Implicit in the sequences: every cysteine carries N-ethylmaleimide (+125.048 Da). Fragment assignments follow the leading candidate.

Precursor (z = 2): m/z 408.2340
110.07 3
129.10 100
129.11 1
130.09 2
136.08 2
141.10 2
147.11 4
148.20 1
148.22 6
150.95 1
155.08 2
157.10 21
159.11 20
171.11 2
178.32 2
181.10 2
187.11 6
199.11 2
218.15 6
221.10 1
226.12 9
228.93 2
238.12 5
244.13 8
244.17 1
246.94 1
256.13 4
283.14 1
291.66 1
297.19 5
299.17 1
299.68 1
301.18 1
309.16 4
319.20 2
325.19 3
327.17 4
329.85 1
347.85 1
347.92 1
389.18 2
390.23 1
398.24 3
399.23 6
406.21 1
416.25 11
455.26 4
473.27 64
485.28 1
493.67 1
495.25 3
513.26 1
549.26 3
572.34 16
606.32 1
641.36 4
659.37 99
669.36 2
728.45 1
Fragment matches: y1 +K at 147.11, y2 +A at 218.15, y3 +T at 319.20, y4 +P at 416.25, y5 +G at 473.27, y6 +V at 572.34, y7 +S at 659.37, b2 +GV at 157.10, b3 +S at 244.13, b8 at 669.36, y1-NH3 at 130.09, y3-H2O at 301.18, y4-H2O at 398.24, y5-H2O at 455.26, y7-H2O at 641.36, b3-H2O at 226.12, b4-H2O at 325.19, a2 at 129.10, precursor-H2O²⁺ at 399.23, internal GP at 155.08, internal VS-CO at 159.11, internal PT-CO at 171.11, internal PT-H2O at 181.10, internal VS at 187.11, internal PT at 199.11, internal GPT-H2O at 238.12, internal GPT at 256.13, internal GPTA at 327.17
Rank 1: GVSVGPTAK
Match confidence: 99%
Formula: C35H62N10O12
Calculated mass: 814.4549 Da
Bonds covered: 7 of 8
Precursor neutral mass: 814.453 Da

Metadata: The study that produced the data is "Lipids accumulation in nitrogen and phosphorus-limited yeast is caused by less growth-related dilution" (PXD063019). The study covers Yarrowia lipolytica and Rhodotorula toruloides. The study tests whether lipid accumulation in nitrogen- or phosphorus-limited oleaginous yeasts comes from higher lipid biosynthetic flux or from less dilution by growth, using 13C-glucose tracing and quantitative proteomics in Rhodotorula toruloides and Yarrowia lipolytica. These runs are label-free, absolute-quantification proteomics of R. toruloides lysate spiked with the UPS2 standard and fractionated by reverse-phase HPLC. The sample was digested using trypsin. Fragmented by HCD.